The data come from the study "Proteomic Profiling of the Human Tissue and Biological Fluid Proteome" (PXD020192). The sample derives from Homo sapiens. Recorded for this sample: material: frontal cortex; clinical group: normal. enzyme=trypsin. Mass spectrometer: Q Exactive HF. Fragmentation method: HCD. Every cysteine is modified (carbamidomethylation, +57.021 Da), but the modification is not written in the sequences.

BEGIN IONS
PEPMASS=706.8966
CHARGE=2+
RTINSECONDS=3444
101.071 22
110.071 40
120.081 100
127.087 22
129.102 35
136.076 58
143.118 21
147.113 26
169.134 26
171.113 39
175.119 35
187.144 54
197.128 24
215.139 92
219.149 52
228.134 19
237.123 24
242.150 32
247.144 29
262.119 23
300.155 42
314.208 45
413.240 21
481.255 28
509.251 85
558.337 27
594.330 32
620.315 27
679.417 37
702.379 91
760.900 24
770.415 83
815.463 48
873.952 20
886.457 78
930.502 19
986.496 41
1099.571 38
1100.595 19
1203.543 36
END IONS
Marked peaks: y1 = 147.113, y5 = 558.337, y7 = 770.415, y9 = 986.496, y10 = 1099.571, b2 = 215.139, b3 = 314.208, y1-H2O = 129.102, b2-H2O = 197.128, a2 = 187.144
Shortlist:
* TLVLTDPDAPSRK: probable
Modified residues: none
Elemental formula: C61H105N17O21
Calculated monoisotopic mass: 1411.7671 Da
Precursor mass error: +8.2 ppm
Cleavages seen: 6 of 12
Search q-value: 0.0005
From protein: Phosphatidylethanolamine-binding protein 1 (PEBP1, P30086)
Location: 65-77
Organism: Homo sapiens
Specificity: one end was not made by the enzyme
Order not fixed by the main ion series: T1-L2, T5-D6, P7-D8, A9-R12